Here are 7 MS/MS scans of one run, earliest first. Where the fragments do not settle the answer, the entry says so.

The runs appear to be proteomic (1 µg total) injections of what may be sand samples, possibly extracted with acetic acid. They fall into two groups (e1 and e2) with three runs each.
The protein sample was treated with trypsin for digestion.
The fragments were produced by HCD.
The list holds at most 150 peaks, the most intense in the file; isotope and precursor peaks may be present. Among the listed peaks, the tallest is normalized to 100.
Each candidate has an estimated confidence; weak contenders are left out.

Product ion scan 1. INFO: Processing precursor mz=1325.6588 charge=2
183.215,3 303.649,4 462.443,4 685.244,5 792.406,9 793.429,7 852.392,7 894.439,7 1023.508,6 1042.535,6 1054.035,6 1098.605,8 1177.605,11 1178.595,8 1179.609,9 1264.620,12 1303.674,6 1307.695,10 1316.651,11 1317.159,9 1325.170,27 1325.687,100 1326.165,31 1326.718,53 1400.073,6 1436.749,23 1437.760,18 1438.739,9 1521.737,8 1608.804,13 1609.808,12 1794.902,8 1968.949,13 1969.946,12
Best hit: IVTETHSSSVSSGLSPYGQNAASTIR via the M+1 peak (0.60)
Assignments: 1608.80 (y16) | 1968.95 (y20) | 1969.95 (y20 M+1) | 1264.62 (y12) | 1609.81 (y16 M+1) | 1316.65 (prec-NH3++) | 1177.61 (y11) | 1317.16 (prec-NH3++ M+1) | 1794.90 (y18) | 1521.74 (y15) | 1023.51 (b10-H2O)

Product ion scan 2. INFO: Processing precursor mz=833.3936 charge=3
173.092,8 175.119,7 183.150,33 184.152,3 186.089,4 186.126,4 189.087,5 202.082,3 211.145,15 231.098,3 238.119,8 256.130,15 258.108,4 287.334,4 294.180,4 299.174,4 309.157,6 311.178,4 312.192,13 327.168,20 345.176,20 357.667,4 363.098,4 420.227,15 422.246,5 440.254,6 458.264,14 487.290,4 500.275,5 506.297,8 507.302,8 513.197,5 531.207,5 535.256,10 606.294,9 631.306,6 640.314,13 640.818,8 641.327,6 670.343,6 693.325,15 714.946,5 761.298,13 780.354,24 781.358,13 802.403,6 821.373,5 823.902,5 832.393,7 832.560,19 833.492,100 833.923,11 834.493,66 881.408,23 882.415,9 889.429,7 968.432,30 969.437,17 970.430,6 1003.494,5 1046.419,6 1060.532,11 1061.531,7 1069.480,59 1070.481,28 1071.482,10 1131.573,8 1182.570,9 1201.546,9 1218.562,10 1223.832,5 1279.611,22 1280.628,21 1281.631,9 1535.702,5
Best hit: ATTAITENSEAEPITSTSSADC[+57.0215]LK via the M+1 peak (0.99)
PTMs: carbamidomethylation on C22
Monoisotopic mass: 2496.1537 Da
Intensity explained: 56%
Assignments: 1069.48 (y10) | 183.15 (PI-CO internal) | 968.43 (y9) | 1070.48 (y10 M+1) | 780.35 (y7) | 881.41 (y8) | 1279.61 (y12) | 345.18 (b4) | 327.17 (b4-H2O) | 969.44 (y9 M+1) | 211.15 (PI internal) | 693.33 (y6) | 420.23 (y3) | 256.13 (b3-H2O) | 458.26 (b5) | 312.19 (PIT internal) | 640.31 (y12++) | 781.36 (y7 M+1) | 1218.56 (b12) | 1071.48 (y10 M+2) | 535.26 (y4) | 1201.55 (b12-NH3) | 882.42 (y8 M+1) | 1182.57 (y11) | 606.29 (y5) | 640.82 (y12++ M+1) | 173.09 (b2) | 889.43 (b9) | 631.31 (y12-H2O++) | 670.34 (b7-H2O) | 440.25 (b5-H2O) | 802.40 (b8) | 189.09 (TS internal) | 500.28 (PITST internal) | 294.18 (PIT-H2O internal) | 202.08 (NS internal) | 231.10 (TE internal) | 184.15 (PI-CO internal M+1)

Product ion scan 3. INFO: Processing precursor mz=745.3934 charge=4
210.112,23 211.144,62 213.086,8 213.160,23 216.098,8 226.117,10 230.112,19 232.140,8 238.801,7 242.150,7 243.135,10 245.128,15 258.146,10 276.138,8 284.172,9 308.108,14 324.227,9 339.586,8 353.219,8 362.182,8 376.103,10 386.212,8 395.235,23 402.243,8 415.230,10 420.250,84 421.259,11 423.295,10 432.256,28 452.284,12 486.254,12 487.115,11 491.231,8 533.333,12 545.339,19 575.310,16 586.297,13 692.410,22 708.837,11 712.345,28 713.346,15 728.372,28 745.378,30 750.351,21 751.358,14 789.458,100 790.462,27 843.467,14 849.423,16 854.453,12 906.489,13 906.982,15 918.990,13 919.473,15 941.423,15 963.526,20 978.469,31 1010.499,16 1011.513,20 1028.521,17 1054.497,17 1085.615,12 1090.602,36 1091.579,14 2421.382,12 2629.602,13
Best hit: STIHFAAVGGSLPLLQ[+0.9840]FAILNDPEMAHK (0.75); alternatively STIHFAAVGGSLPLLQFAILNDPEMAHK via the M+1 peak (0.15)
Assignments (first sequence): 728.37 (b7) | 712.35 (y6) | 1054.50 (y9) | 1028.52 (b11) | 1010.50 (b11-H2O) | 941.42 (y8) | 919.47 (y16++) | 713.35 (y6 M+1) | 906.49 (b18++) | 586.30 (b5) | 486.25 (y4) | 284.17 (y2)

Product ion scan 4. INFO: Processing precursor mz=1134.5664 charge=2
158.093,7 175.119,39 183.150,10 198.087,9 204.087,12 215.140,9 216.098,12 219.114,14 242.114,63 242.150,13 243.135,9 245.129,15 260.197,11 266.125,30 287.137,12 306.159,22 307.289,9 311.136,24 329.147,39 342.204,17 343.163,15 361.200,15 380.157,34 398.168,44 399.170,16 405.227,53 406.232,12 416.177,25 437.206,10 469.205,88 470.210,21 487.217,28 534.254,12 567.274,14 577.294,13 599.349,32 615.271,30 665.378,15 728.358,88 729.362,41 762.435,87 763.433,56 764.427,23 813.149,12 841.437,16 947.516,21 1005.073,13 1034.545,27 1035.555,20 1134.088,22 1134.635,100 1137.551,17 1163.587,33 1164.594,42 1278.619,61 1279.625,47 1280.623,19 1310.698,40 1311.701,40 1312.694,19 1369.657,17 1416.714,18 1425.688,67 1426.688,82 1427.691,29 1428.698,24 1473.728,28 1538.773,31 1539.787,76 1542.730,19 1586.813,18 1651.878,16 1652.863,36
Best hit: ELDELQLDFSVVTSDMGLVR via the M+2 peak (0.35)
Assignments: 728.36 (b6) | 1426.69 (y13 M+1) | 1539.79 (y14 M+1) | 1425.69 (y13) | 1164.59 (y11 M+1) | 729.36 (b6 M+1) | 1311.70 (y12 M+1) | 1310.70 (y12) | 175.12 (y1) | 1163.59 (y11) | 1538.77 (y14) | 1427.69 (y13 M+2) | 1428.70 (y13 M+3) | 1312.69 (y12 M+2) | 841.44 (b7) | 243.14 (b2) | 215.14 (a2) | 158.09 (y1-NH3)

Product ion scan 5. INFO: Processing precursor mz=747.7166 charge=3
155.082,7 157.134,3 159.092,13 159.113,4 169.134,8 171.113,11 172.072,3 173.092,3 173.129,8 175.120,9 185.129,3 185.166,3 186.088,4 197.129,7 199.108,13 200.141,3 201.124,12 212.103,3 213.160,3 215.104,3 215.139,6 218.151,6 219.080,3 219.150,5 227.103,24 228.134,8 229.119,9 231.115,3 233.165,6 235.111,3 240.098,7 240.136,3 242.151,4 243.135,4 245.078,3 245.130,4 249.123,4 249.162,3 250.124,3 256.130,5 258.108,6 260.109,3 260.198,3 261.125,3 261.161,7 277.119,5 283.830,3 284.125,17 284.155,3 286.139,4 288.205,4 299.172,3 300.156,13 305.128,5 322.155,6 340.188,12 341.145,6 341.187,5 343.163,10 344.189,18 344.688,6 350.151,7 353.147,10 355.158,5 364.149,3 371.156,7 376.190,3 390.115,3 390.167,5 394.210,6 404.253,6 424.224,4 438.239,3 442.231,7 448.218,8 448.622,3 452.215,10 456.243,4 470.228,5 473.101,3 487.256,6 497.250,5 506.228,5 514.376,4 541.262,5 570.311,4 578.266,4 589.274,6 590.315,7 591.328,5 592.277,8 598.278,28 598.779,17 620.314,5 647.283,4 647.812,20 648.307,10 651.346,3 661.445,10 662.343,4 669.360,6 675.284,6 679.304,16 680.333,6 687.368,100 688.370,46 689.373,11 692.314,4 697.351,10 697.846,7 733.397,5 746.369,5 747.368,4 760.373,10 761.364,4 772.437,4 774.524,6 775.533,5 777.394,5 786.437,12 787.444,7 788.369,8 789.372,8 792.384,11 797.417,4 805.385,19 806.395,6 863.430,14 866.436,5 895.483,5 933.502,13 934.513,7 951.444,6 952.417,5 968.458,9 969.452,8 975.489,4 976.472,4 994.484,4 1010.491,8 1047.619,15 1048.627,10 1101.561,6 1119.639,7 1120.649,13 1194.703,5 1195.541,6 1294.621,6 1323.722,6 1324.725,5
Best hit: WYLDNIYPELFVPGESVAK via the M+1 peak (0.99)
PTMs: none
Monoisotopic mass: 2239.1201 Da
Intensity explained: 39%
Assignments: 687.37 (y7) | 688.37 (y7 M+1) | 805.39 (b6) | 344.19 (y7++) | 284.13 (PGE internal) | 933.50 (y9) | 159.09 (immonium W) | 201.12 (y2-NH3) | 340.19 (PEL internal) | 786.44 (y8) | 689.37 (y7 M+2) | 343.16 (LDN internal) | 968.46 (b7) | 789.37 (b6-NH3 M+1) | 788.37 (b6-NH3) | 350.15 (b2) | 590.32 (y6) | 371.16 (PGES internal) | 934.51 (y9 M+1) | 787.44 (y8 M+1) | 669.36 (y7-H2O) | 344.69 (y7++ M+1) | 322.16 (a2) | 404.25 (y4) | 951.44 (b7-NH3) | 487.26 (PELF internal) | 675.28 (b5-NH3) | 218.15 (y2) | 806.40 (b6 M+1) | 390.17 (YPE internal) | 506.23 (YLDN internal) | 470.23 (PGESV internal) | 777.39 (a6) | 541.26 (PGESVA internal) | 692.31 (b5) | 578.27 (b4) | 456.24 (LDNI internal) | 159.11 (y3++) | 200.14 (y2-H2O)

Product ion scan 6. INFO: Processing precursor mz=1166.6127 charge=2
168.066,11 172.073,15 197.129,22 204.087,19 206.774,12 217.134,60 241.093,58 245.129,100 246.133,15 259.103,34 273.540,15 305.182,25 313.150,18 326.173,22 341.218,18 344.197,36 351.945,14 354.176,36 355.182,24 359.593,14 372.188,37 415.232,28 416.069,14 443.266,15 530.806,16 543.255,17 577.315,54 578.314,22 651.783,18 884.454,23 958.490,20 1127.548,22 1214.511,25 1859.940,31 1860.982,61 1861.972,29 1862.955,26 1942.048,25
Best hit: NGSIVPVEITC[+57.0215]ALLENAMIASK via the M+2 peak (0.60)
Assignments: 241.09 (b3-H2O) | 372.19 (b4) | 354.18 (b4-H2O) | 259.10 (b3) | 1859.94 (y17) | 305.18 (y3) | 326.17 (PVE internal) | 958.49 (y9-H2O) | 172.07 (b2)

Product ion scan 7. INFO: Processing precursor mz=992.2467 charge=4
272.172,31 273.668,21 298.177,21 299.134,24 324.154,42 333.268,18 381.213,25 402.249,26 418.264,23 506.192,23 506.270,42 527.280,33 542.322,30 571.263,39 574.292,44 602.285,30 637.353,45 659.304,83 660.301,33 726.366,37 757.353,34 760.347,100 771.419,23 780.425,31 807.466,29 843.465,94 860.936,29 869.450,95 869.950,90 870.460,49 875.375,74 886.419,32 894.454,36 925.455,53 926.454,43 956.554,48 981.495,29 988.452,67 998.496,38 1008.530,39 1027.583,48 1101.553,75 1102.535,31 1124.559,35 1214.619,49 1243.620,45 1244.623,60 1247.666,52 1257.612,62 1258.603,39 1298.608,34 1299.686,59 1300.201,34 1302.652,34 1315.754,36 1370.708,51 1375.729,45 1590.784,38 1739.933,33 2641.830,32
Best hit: IISLDPNDMLMPLSTQSLPC[+57.0215]PPESILLIDTPNEDGK via the M+2 peak (0.45); alternatively IISLDPN[+0.9840]DMLMPLSTQSLPC[+57.0215]PPESILLIDTPNEDGK via the M+1 peak (0.20); alternatively IISLDPNDMLMPLSTQ[+0.9840]SLPC[+57.0215]PPESILLIDTPNEDGK via the M+1 peak (0.20)
Assignments (first sequence): 760.35 (y7) | 869.45 (y16++) | 869.95 (y16++ M+1) | 659.30 (y6) | 1101.55 (y10) | 875.38 (y8) | 988.45 (y9) | 1244.62 (b11 M+1) | 1214.62 (y11) | 637.35 (PPESIL internal) | 1243.62 (b11) | 324.15 (PPE internal) | 660.30 (y6 M+1) | 527.28 (PLSTQ internal) | 542.32 (b5) | 860.94 (y16-NH3++) | 298.18 (PLS internal)